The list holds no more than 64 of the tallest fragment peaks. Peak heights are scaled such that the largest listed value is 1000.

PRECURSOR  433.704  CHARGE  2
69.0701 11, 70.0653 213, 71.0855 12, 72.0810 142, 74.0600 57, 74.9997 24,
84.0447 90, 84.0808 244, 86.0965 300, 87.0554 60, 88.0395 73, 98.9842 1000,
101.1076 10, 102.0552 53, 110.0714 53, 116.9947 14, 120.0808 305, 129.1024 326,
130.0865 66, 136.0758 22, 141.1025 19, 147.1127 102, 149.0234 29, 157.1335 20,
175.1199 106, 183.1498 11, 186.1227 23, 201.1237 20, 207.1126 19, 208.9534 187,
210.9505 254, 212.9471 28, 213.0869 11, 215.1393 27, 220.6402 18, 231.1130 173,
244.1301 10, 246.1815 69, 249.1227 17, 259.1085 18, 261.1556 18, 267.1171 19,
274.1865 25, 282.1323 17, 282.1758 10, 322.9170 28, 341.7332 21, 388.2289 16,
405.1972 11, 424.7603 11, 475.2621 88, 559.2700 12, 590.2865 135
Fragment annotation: 175.1199 y1+ +R, 274.1865 y2+ +V, 388.2289 y3+ +N, 475.2621 y4+ +S, 590.2865 y5+ +D, 259.1085 b2-H2O+, 102.0552 a1+, 249.1227 a2+, 72.0810 imm(V), 84.0447 imm(E-H2O), 87.0554 imm(N), 88.0395 imm(D), 120.0808 imm(F)
Proposed peptide: EFDSNVR (0.85)
Calculated mass: 865.3930 Da
Bond coverage: 5 of 6
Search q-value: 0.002
Protein: UDP-N-acetylmuramate--L-alanine ligase (murC, O25340)
Protein positions: 149-155
Precursor neutral mass: 865.393 Da

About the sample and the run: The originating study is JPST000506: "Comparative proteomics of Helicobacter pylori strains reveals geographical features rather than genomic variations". The sample: organism: Helicobacter pylori. The proteins were cleaved with trypsin.